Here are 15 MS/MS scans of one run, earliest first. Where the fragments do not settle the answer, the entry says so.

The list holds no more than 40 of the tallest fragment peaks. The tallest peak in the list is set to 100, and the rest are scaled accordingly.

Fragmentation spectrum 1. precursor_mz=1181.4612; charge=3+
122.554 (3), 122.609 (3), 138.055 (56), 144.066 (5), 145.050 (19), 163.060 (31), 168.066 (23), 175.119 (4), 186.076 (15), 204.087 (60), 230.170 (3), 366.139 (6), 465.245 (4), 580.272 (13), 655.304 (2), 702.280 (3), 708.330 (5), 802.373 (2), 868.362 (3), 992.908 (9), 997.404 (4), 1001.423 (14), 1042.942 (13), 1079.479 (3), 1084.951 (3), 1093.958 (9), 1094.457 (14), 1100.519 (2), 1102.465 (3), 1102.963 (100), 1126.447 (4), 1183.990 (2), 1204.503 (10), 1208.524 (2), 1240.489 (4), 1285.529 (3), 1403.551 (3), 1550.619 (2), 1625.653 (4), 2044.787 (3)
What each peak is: 175.119 is y1 | 465.245 is b1 | 580.272 is b2 | 708.330 is b3 | 868.362 is b4 | 997.404 is b5 | 1126.447 is b6 | 1240.489 is b7 | 1403.551 is b8 | 1550.619 is b9 | 138.055 is ox HexNAc fragment | 144.066 is ox HexNAc fragment | 168.066 is ox HexNAc-2H2O | 186.076 is ox HexNAc-H2O | 204.087 is ox HexNAc | 366.139 is ox HexHexNAc | 1001.423 is Y0^2 | 1102.963 is Y1^2 | 1204.503 is Y2^2 | 1285.529 is Y3^2
Assignment: [TMTpro]-C[Carbamidomethyl]DQC[Carbamidomethyl]EENYFYN[Glycan:HexNAc2Hex7]R [strong, 90%]
Monoisotopic mass: 3541.3603 Da
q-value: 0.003
Order not shown by the fragments: Y10-N11

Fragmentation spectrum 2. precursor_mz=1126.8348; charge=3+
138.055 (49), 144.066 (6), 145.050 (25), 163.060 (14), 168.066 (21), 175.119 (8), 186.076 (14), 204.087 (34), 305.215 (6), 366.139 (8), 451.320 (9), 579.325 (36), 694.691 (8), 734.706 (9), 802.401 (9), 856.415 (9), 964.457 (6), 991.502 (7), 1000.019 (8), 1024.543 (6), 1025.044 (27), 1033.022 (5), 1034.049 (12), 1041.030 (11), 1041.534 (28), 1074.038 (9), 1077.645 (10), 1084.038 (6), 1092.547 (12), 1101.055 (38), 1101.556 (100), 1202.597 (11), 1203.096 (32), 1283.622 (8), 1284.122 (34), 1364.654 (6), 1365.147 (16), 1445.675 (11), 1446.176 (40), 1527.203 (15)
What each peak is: none made
Assignment: unassigned

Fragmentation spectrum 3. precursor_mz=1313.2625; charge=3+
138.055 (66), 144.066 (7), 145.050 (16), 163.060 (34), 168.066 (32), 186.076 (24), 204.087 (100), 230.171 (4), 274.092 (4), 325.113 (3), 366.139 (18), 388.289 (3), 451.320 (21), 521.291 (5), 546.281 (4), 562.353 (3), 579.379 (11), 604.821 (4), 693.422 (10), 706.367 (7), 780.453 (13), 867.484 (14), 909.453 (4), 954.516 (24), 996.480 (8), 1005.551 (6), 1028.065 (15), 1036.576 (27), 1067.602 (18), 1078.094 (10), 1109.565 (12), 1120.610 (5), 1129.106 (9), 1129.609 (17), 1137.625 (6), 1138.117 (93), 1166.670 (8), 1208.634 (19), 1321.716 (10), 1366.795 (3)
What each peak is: 451.320 is y1 | 579.379 is y2 | 693.422 is y3 | 780.453 is y4 | 867.484 is y5 | 954.516 is y6 | 1067.602 is y7 | 1166.670 is y8 | 1366.795 is y10 | 521.291 is b2 | 706.367 is b4 | 1005.551 is b7 | 562.353 is y2-NH3 | 138.055 is ox HexNAc fragment | 144.066 is ox HexNAc fragment | 168.066 is ox HexNAc-2H2O | 186.076 is ox HexNAc-H2O | 204.087 is ox HexNAc | 366.139 is ox HexHexNAc | 1036.576 is Y0^2 | 1138.117 is Y1^2
Assignment: [TMTpro]-SEN[Glycan:HexNAc2Hex9]ASLVLSSSNQK[TMTpro] at M+1 [strong, 90%]
Monoisotopic mass: 3935.7748 Da
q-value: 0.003
Order not shown by the fragments: S1-E2, N3-A4, S5-L6

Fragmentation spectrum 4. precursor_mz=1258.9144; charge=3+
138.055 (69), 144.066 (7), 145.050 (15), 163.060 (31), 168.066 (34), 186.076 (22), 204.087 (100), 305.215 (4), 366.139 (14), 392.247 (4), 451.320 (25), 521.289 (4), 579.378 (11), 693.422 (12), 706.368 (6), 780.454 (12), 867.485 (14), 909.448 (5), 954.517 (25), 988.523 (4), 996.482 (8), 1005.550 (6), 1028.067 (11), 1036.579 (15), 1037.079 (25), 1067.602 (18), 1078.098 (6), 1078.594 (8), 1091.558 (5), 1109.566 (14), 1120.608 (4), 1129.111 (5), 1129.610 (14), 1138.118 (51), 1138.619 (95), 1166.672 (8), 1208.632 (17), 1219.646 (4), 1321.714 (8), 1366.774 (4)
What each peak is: 451.320 is y1 | 579.378 is y2 | 693.422 is y3 | 780.454 is y4 | 867.485 is y5 | 954.517 is y6 | 1067.602 is y7 | 1166.672 is y8 | 1366.774 is y10 | 392.247 is b1 | 521.289 is b2 | 706.368 is b4 | 1005.550 is b7 | 988.523 is b7-NH3 | 138.055 is ox HexNAc fragment | 144.066 is ox HexNAc fragment | 168.066 is ox HexNAc-2H2O | 186.076 is ox HexNAc-H2O | 204.087 is ox HexNAc | 366.139 is ox HexHexNAc | 1036.579 is Y0^2 | 1138.118 is Y1^2 | 305.215 is tag ion | 1037.079 is Y0^2 13C | 1138.619 is Y1^2 13C
Assignment: [TMTpro]-SENASLVLSSSNQK[TMTpro] carrying about 1703 Da of N-glycan of unsettled composition [strong, 90%]

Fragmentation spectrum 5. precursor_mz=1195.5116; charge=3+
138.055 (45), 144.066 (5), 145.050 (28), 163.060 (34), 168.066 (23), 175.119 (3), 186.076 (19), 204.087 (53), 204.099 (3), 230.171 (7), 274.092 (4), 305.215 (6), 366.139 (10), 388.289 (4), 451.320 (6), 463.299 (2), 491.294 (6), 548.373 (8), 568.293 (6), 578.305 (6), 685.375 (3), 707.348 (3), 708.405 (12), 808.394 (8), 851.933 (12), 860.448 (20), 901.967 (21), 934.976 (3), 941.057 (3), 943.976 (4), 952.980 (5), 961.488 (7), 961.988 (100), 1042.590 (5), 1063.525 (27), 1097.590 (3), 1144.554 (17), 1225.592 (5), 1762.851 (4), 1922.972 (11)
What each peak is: 175.119 is y1 | 578.305 is y4 | 707.348 is y5 | 808.394 is y6 | 491.294 is b1 | 685.375 is b3 | 463.299 is a1 | 138.055 is ox HexNAc fragment | 144.066 is ox HexNAc fragment | 168.066 is ox HexNAc-2H2O | 186.076 is ox HexNAc-H2O | 204.087 is ox HexNAc | 366.139 is ox HexHexNAc | 860.448 is Y0^2 | 961.988 is Y1^2 | 1063.525 is Y2^2 | 1144.554 is Y3^2 | 1922.972 is Y1 | 305.215 is tag ion
Assignment: [TMTpro]-WGHNITEFQQR with an N-glycan of about 1865 Da, composition not settled [strong, 90%]

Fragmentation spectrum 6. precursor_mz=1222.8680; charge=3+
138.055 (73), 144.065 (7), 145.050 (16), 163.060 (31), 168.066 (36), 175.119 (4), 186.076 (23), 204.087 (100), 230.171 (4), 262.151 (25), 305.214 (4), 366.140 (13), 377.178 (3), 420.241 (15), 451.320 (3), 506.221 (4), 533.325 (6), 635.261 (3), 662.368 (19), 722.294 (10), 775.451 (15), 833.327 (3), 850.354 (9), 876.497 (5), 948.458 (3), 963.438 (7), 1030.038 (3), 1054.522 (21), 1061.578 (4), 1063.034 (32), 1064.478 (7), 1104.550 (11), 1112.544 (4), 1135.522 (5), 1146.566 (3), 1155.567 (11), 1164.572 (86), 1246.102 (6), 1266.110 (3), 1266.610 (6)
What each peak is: 175.119 is y1 | 262.151 is y2 | 377.178 is y3 | 506.221 is y4 | 635.261 is y5 | 722.294 is y6 | 850.354 is y7 | 963.438 is y8 | 1064.478 is y9 | 1135.522 is y10 | 420.241 is b1 | 533.325 is b2 | 662.368 is b3 | 775.451 is b4 | 876.497 is b5 | 1061.578 is b7 | 833.327 is y7-NH3 | 138.055 is ox HexNAc fragment | 144.065 is ox HexNAc fragment | 168.066 is ox HexNAc-2H2O | 186.076 is ox HexNAc-H2O | 204.087 is ox HexNAc | 366.140 is ox HexHexNAc | 1063.034 is Y0^2 | 1164.572 is Y1^2 | 1266.110 is Y2^2 | 305.214 is tag ion | 1266.610 is Y2^2 13C
Assignment: [TMTpro]-DLEITN[Glycan:HexNAc2Hex7]ATLQSEEDSR at M+1 [strong, 90%]
Monoisotopic mass: 3664.5792 Da
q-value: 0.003
Order not shown by the fragments: none

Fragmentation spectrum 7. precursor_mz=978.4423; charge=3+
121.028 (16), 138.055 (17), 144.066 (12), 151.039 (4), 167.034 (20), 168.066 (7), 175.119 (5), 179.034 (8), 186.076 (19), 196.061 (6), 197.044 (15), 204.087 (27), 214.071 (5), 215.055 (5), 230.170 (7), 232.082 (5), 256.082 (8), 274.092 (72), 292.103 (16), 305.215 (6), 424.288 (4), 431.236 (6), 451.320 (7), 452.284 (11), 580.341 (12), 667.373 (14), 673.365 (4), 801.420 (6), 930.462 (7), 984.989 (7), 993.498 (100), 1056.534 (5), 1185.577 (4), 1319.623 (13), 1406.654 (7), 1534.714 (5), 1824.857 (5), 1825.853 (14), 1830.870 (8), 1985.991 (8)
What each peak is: 175.119 is y1 | 431.236 is y3 | 673.365 is y5 | 801.420 is y6 | 930.462 is y7 | 1319.623 is y10 | 1406.654 is y11 | 1534.714 is y12 | 452.284 is b1 | 580.341 is b2 | 667.373 is b3 | 1056.534 is b6 | 1185.577 is b7 | 424.288 is a1 | 138.055 is ox HexNAc fragment | 144.066 is ox HexNAc fragment | 168.066 is ox HexNAc-2H2O | 186.076 is ox HexNAc-H2O | 204.087 is ox HexNAc | 274.092 is ox NeuAc-H2O | 292.103 is ox NeuAc | 993.498 is Y0^2 | 1985.991 is Y0 | 305.215 is tag ion
Assignment: [TMTpro]-FQS[Glycan:O-HexNAc1Hex1NeuAc2]PYEEQLEQQR [strong, 90%]
Monoisotopic mass: 2932.3045 Da
Order not shown by the fragments: P4-E6, L9-E10

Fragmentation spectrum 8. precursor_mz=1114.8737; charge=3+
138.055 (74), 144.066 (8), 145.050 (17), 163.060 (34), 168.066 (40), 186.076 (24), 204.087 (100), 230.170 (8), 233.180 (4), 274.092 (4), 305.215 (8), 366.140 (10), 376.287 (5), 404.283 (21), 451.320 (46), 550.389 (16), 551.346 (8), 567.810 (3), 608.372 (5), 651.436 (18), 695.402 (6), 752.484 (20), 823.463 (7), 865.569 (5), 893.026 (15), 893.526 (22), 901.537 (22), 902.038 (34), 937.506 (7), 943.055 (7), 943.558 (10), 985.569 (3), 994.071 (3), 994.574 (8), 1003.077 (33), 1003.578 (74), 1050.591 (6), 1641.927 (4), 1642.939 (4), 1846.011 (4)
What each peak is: 451.320 is y1 | 550.389 is y2 | 651.436 is y3 | 752.484 is y4 | 865.569 is y5 | 404.283 is b1 | 551.346 is b2 | 608.372 is b3 | 695.402 is b4 | 823.463 is b5 | 937.506 is b6 | 1050.591 is b7 | 376.287 is a1 | 138.055 is ox HexNAc fragment | 144.066 is ox HexNAc fragment | 168.066 is ox HexNAc-2H2O | 186.076 is ox HexNAc-H2O | 204.087 is ox HexNAc | 366.140 is ox HexHexNAc | 901.537 is Y0^2 | 1003.077 is Y1^2 | 305.215 is tag ion | 902.038 is Y0^2 13C | 1003.578 is Y1^2 13C
Assignment: [TMTpro]-VFGSQNLTTVK[TMTpro] plus an N-glycan near 1541 Da; its composition is open [strong, 90%]

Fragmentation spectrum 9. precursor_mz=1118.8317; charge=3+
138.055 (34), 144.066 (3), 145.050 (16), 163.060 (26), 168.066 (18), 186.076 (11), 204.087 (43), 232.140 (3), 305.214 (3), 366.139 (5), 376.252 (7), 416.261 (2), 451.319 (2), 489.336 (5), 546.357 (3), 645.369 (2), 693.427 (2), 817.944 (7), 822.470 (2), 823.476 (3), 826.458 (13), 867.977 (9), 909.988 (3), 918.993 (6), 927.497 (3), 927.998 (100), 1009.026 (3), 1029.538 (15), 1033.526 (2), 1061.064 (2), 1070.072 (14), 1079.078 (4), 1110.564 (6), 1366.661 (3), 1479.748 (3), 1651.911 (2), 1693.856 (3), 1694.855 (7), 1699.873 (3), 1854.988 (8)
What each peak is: 232.140 is y2 | 416.261 is y4 | 645.369 is y6 | 376.252 is b1 | 489.336 is b2 | 546.357 is b3 | 693.427 is b4 | 822.470 is b5 | 138.055 is ox HexNAc fragment | 144.066 is ox HexNAc fragment | 168.066 is ox HexNAc-2H2O | 186.076 is ox HexNAc-H2O | 204.087 is ox HexNAc | 366.139 is ox HexHexNAc | 826.458 is Y0^2 | 927.998 is Y1^2 | 1029.538 is Y2^2 | 1110.564 is Y3^2 | 1651.911 is Y0 | 1854.988 is Y1 | 305.214 is tag ion
Assignment: [TMTpro]-ALGFEN[Glycan:HexNAc2Hex8]ATQALGR [strong, 90%]
Monoisotopic mass: 3353.4827 Da
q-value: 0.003
Order not shown by the fragments: N6-A7, T8-Q9, A10-L11, G12-R13

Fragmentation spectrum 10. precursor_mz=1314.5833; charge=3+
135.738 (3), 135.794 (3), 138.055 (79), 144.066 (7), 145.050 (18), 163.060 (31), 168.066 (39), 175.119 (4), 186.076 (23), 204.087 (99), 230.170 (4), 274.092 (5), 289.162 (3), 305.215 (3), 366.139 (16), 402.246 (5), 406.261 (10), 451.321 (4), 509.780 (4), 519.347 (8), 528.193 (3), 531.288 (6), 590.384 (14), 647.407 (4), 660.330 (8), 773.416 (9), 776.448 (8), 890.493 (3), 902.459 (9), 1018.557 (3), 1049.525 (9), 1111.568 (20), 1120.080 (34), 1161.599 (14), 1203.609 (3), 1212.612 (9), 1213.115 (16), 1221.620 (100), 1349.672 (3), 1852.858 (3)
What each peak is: none made
Assignment: unassigned

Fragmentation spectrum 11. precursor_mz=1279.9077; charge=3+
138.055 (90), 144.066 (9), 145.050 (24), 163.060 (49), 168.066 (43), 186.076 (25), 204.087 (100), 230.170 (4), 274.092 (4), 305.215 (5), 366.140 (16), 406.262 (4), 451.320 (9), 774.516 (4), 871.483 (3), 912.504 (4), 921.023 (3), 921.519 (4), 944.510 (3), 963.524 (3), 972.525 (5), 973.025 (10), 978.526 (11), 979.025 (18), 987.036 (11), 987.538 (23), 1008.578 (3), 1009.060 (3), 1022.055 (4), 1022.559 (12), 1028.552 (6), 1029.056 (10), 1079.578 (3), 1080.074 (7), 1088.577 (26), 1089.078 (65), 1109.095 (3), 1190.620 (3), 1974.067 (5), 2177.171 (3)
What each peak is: none made
Assignment: no confident match

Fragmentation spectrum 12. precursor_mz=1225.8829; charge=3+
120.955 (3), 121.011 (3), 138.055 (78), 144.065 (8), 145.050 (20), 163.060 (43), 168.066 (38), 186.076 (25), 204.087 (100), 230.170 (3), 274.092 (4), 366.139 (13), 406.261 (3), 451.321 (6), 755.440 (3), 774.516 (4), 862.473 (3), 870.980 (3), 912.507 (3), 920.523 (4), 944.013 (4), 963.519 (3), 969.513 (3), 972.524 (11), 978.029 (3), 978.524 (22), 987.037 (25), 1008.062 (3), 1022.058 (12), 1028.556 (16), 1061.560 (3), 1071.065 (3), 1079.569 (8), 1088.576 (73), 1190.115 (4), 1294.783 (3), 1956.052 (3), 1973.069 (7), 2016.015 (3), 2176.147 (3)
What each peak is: 406.261 is b1 | 774.516 is b4 | 1294.783 is b8 | 755.440 is b10^2 | 870.980 is b13^2 | 920.523 is b14^2 | 862.473 is b13-NH3^2 | 138.055 is ox HexNAc fragment | 144.065 is ox HexNAc fragment | 168.066 is ox HexNAc-2H2O | 186.076 is ox HexNAc-H2O | 204.087 is ox HexNAc | 366.139 is ox HexHexNAc | 987.037 is Y0^2 | 1088.576 is Y1^2 | 1190.115 is Y2^2 | 1973.069 is Y0 | 2176.147 is Y1
Assignment: [TMTpro]-TVIRPFYLTN[Glycan:HexNAc2Hex8]SSGVD [strong, 90%]
Monoisotopic mass: 3674.6404 Da
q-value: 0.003
Order not shown by the fragments: V2-R4, P5-L8, T9-N10, S11-G13

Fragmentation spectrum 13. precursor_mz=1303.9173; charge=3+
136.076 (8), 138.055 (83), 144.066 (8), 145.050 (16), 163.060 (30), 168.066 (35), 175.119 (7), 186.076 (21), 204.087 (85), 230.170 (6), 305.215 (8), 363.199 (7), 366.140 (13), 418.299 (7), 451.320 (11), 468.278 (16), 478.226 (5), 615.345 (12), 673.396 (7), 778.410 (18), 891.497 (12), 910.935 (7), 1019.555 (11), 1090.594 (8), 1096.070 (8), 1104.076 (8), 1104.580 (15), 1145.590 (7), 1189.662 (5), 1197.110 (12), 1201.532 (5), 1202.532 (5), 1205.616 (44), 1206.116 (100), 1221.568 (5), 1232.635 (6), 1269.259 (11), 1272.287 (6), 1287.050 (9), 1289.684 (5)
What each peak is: 175.119 is y1 | 468.278 is b1 | 615.345 is b2 | 778.410 is b3 | 891.497 is b4 | 1019.555 is b5 | 1090.594 is b6 | 1189.662 is b7 | 138.055 is ox HexNAc fragment | 144.066 is ox HexNAc fragment | 168.066 is ox HexNAc-2H2O | 186.076 is ox HexNAc-H2O | 204.087 is ox HexNAc | 366.140 is ox HexHexNAc | 1104.076 is Y0^2 | 1205.616 is Y1^2 | 136.076 is immonium Y | 305.215 is tag ion | 1104.580 is Y0^2 13C | 1206.116 is Y1^2 13C
Assignment: [TMTpro]-YFYLQAVNSEGQN[Glycan:HexNAc2Hex8]LTR [strong, 90%]
Monoisotopic mass: 3908.7157 Da
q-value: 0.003
Order not shown by the fragments: N8-T15

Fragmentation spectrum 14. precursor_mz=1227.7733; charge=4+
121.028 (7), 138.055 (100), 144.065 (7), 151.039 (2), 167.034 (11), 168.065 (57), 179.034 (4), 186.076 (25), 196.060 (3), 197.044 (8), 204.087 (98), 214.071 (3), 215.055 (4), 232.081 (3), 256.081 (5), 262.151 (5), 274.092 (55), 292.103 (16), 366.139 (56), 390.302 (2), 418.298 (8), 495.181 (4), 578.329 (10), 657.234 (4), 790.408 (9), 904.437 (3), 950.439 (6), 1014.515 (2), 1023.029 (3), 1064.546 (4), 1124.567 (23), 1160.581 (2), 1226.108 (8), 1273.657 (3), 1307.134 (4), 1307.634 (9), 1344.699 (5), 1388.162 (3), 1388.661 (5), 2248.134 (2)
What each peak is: 262.151 is y2 | 418.298 is b1 | 578.329 is b2 | 790.408 is b4 | 950.439 is b5 | 1160.581 is b7 | 1273.657 is b8 | 1344.699 is b9 | 390.302 is a1 | 138.055 is ox HexNAc fragment | 144.065 is ox HexNAc fragment | 168.065 is ox HexNAc-2H2O | 186.076 is ox HexNAc-H2O | 204.087 is ox HexNAc | 274.092 is ox NeuAc-H2O | 292.103 is ox NeuAc | 366.139 is ox HexHexNAc | 657.234 is ox HexHexNAcNeuAc | 1023.029 is Y0^2 | 1124.567 is Y1^2 | 1226.108 is Y2^2 | 1307.134 is Y3^2 | 1388.162 is Y4^2 | 2248.134 is Y1 | 1307.634 is Y3^2 13C | 1388.661 is Y4^2 13C
Assignment: [TMTpro]-LC[Carbamidomethyl]PDC[Carbamidomethyl]PLLAPLN[Glycan:HexNAc5Hex6NeuAc3]DSR at M+2 [strong, 90%]
Monoisotopic mass: 4905.0407 Da
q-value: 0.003
Order not shown by the fragments: P3-D4, P6-L7, P10-D13, S14-R15

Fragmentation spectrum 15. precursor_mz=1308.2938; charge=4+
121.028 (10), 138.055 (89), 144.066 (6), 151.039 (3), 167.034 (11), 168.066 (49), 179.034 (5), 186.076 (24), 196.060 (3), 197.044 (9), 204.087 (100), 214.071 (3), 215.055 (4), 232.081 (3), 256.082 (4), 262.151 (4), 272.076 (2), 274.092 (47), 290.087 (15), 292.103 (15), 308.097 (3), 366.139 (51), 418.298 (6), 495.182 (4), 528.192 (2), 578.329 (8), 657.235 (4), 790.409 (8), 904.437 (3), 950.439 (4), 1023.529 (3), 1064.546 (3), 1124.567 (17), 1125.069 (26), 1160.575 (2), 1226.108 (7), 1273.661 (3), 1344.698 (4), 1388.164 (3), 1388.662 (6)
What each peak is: 262.151 is y2 | 418.298 is b1 | 578.329 is b2 | 790.409 is b4 | 950.439 is b5 | 1160.575 is b7 | 1273.661 is b8 | 1344.698 is b9 | 138.055 is ox HexNAc fragment | 144.066 is ox HexNAc fragment | 168.066 is ox HexNAc-2H2O | 186.076 is ox HexNAc-H2O | 204.087 is ox HexNAc | 274.092 is ox NeuAc-H2O | 290.087 is ox NeuGc-H2O | 292.103 is ox NeuAc | 308.097 is ox NeuGc | 366.139 is ox HexHexNAc | 528.192 is ox Hex2HexNAc | 657.235 is ox HexHexNAcNeuAc | 1124.567 is Y1^2 | 1226.108 is Y2^2 | 1388.164 is Y4^2 | 1125.069 is Y1^2 13C | 1388.662 is Y4^2 13C
Assignment: [TMTpro]-LC[Carbamidomethyl]PDC[Carbamidomethyl]PLLAPLN[Glycan:HexNAc5Hex6NeuAc2NeuGc2]DSR at M+1 [strong, 90%]
Monoisotopic mass: 5228.1259 Da
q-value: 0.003
Order not shown by the fragments: P3-D4, P6-L7, P10-D13, S14-R15

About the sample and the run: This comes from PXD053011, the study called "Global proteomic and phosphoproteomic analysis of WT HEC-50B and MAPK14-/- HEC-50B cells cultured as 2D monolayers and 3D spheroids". Organism of origin: Homo sapiens. The study asks how 3D spheroid culture, which mimics malignant peritoneal effusion, changes the proteome and phosphoproteome of high grade endometrial carcinoma cells, and whether the kinase MAPK14 (p38a) is needed for these changes. Wild type and MAPK14 knockout HEC-50B cells were grown as 2D monolayers or 3D spheroids for 12 days in biological triplicate, then TMTpro 16plex labelled and pooled. These runs are the phosphopeptide-enriched fractions of the pooled plex. CSK lysis, reduction/alkylation, LysC/trypsin digestion, TMTpro 16plex labelling, pooling, high pH reversed-phase fractionation, Fe-NTA phosphopeptide enrichment; nanoLC on Aurora C18, 100 min gradient, Orbitrap Exploris 480 turboTMTpro, HCD. The sample: strain: HEC-50B; material: cells; time: 12 days culture; extract: phosphopeptides (Fe-NTA enrichment); mixed conditions: wild type and MAPK14 knockout, 2D monolayer and 3D spheroid; fraction: 4. Proteins were proteolysed with trypsin. Setup: Orbitrap Exploris 480, HCD.